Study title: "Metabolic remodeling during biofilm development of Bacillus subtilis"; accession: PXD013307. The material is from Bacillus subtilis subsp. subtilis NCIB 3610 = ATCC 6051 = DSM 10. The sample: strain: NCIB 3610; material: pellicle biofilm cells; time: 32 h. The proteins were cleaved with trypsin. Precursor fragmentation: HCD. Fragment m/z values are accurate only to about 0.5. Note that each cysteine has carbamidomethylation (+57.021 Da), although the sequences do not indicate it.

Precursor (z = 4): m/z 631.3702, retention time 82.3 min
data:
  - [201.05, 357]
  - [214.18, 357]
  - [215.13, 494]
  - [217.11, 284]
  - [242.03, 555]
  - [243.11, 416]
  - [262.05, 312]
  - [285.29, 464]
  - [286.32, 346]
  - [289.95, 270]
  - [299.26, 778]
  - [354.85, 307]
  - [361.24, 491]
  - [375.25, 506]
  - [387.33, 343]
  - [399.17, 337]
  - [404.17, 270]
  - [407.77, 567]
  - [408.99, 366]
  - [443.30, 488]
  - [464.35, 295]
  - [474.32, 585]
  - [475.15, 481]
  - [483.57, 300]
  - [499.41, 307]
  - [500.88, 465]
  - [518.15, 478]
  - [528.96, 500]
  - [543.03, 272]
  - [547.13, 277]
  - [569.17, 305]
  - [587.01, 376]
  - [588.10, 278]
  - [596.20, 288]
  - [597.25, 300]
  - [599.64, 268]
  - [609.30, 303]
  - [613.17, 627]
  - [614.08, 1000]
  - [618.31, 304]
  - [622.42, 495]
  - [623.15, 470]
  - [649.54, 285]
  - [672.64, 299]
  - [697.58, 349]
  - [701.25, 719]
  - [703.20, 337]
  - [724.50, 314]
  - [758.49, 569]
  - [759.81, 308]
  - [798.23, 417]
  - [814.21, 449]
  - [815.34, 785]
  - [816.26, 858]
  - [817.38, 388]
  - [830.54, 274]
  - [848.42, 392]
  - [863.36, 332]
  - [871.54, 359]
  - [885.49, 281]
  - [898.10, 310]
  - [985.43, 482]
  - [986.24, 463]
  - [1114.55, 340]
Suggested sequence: M[Oxidation]NLIAAAIAIGLGALGAGIGNGLIVSR
Confidence in the match: near certain, 99%
Other possibilities: none found
Bond coverage: 11 of 26; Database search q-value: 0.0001; From protein: ATP synthase subunit c (atpE, P37815); Protein positions: 1-27
Peaks accounted for: 262.05 y2 or b2 | 361.24 y3 | 375.25 b3 | 474.32 y4 | 614.08 y13++ | 649.54 y14++ | 701.25 b7 | 758.49 y7 | 798.23 b18++ | 815.34 y8 | 885.49 b9 | 985.43 y10